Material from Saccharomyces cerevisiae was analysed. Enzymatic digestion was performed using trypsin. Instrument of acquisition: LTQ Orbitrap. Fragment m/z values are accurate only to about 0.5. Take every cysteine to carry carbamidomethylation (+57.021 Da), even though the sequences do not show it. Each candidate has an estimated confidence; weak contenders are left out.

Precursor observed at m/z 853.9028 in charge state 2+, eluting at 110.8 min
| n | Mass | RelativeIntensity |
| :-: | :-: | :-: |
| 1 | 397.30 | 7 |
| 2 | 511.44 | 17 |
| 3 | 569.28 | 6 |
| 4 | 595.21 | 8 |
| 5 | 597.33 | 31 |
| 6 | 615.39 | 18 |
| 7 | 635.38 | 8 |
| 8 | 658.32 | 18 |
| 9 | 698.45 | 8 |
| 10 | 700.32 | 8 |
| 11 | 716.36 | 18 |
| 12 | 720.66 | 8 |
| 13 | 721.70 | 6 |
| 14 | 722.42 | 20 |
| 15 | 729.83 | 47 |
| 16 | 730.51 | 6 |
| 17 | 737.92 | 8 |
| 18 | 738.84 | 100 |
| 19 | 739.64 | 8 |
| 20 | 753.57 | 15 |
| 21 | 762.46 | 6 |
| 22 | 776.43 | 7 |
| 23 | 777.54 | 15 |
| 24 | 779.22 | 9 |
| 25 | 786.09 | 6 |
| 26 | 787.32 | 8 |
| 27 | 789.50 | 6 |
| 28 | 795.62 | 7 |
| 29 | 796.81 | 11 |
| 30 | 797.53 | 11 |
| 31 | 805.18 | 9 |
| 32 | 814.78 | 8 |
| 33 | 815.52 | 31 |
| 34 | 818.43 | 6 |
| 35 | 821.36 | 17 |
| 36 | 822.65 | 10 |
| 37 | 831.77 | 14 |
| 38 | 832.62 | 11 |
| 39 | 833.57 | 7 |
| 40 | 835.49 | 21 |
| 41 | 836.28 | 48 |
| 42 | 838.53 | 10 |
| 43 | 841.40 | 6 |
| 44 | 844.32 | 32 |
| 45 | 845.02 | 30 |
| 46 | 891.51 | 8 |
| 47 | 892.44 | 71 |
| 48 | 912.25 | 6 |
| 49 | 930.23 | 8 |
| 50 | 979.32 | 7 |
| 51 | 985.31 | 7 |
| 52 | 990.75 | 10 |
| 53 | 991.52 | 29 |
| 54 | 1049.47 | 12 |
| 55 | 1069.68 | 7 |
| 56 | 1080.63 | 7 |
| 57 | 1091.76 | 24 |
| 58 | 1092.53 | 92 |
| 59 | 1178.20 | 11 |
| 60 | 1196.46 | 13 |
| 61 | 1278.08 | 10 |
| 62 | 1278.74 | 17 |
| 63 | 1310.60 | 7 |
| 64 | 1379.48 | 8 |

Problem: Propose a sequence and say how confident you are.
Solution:
#1 DDPTWTVDLFNSYK[Label:13C(6)] | 0.99

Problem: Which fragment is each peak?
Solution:
b5-H2O: 597.33
b5: 615.39
b6-H2O: 698.45
b6: 716.36
y12 2+: 738.84
y6: 777.54
y13 2+: 796.81
b7-H2O: 797.53
b7: 815.52
p-H2O 2+: 845.02
y7: 892.44
b8: 930.23
y8: 991.52
y9: 1092.53
y10: 1278.74

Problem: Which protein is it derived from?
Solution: 1,3-beta-glucanosyltransferase GAS1 (GAS1, P22146), residues 128 to 141.